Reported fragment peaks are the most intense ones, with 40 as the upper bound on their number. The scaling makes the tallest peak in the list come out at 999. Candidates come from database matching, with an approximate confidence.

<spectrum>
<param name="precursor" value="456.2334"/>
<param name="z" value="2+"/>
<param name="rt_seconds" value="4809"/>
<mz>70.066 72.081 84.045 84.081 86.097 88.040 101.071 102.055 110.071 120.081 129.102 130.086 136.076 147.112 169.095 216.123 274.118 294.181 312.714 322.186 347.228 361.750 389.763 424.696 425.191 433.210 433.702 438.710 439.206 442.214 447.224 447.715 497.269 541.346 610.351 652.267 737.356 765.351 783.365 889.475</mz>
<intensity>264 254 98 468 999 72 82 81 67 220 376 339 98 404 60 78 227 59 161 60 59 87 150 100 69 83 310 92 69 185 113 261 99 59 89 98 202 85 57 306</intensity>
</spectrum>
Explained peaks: nothing assigned
Peptide matches: unassigned
Neutral mass: 910.452 Da

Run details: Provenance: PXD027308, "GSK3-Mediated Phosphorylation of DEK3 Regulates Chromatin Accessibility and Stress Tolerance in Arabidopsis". Taxonomy: Arabidopsis thaliana. Protease for the digest: trypsin. Spectra were recorded on Q Exactive using HCD fragmentation.